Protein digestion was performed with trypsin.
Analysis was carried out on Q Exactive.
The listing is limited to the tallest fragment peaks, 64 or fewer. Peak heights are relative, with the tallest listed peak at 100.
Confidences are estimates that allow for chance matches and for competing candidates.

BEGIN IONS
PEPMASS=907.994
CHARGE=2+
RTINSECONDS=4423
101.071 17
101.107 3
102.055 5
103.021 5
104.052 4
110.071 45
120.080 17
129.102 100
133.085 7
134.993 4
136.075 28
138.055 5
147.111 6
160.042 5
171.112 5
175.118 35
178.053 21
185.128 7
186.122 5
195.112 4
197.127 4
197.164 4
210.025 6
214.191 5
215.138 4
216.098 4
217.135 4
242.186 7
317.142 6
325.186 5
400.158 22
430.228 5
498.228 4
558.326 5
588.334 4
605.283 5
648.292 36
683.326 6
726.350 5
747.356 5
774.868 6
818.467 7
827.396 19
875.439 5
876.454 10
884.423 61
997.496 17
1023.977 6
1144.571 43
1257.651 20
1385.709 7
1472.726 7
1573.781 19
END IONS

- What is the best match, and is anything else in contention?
  1) KITSQIFIGPTYYQR, probability 99%

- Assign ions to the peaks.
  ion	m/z
y1	175.118
y6	827.396
y7	884.423
y8	997.496
y9	1144.571
y10	1257.651
y11	1385.709
y12	1472.726
y13	1573.781
b2	242.186
b5	558.326
b7	818.467
a1	101.107
a2	214.191
IG internal	171.112
IT-H2O internal	197.127
IT internal	215.138
SQ internal	216.098
TSQ internal	317.142
ITSQ internal	430.228
imm. Q	101.071
imm. F	120.080
imm. Y	136.075